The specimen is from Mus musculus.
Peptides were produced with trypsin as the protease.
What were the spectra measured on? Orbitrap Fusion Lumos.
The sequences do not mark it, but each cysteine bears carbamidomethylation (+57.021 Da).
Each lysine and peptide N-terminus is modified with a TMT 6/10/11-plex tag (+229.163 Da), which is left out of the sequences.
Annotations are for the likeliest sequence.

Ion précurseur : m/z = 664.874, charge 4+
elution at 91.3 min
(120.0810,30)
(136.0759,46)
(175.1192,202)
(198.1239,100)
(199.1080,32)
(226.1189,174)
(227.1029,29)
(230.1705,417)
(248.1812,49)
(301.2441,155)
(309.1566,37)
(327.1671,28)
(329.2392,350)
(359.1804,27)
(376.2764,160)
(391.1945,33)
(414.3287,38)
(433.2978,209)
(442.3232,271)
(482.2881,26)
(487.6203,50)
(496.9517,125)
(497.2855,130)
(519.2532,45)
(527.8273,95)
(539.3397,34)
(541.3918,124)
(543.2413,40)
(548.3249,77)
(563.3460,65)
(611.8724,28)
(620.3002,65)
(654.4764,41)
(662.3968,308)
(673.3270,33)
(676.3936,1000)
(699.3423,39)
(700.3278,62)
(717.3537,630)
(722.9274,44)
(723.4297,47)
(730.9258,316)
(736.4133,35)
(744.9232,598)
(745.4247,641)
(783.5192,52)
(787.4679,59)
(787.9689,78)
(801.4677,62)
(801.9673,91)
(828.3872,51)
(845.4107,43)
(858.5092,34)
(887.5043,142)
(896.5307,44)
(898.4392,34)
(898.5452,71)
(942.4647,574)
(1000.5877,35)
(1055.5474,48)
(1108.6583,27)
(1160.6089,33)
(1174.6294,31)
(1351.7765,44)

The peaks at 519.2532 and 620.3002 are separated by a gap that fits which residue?
Gap: 101.0470 | Match: threonine (T) | Residue mass: 101.0477

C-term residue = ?
R (arginine).

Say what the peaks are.
175.12 is y1, 198.12 is internal PQ-CO, 199.11 is internal PT, 226.12 is internal PQ, 227.10 is internal PE, 230.17 is tag ion, 301.24 is a1, 309.16 is internal QPT-H2O, 327.17 is internal QPT, 329.24 is b1, 359.18 is y6^2+, 391.19 is y3, 414.33 is a2, 442.32 is b2, 496.95 is b11^3+, 497.29 is b11^3+ isotope, 519.25 is y4, 527.83 is b7^2+, 541.39 is b3, 543.24 is internal PTQTD, 563.35 is b8^2+, 611.87 is b9^2+, 620.30 is y5, 654.48 is b4, 676.39 is b10^2+, 699.34 is y6-H2O, 700.33 is y6-NH3, 717.35 is y6, 736.41 is b11-NH3^2+, 744.92 is b11^2+, 745.42 is b11^2+ isotope, 783.52 is b5, 801.47 is b12^2+, 801.97 is b12^2+ isotope, 828.39 is y7-NH3, 845.41 is y7, 898.55 is b6, 942.46 is y8, 1055.55 is y9, 1108.66 is b8-NH3, 1351.78 is b10

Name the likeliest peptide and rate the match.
{"VLVLEDRAPEHIIPQPTQTDR": "secure"}

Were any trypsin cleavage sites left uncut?
Missed after R7; count 1.

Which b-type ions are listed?
b1, b2, b3, b4, b5, b6, b7, b8, b9, b10, b11 and b12.

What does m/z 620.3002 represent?
That's y5 at m/z 620.3002, in other words the last 5 residues (TQTDR), charge 1+.

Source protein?
Microtubule-associated protein 1A (Map1a, Q9QYR6), residues 1479 to 1499.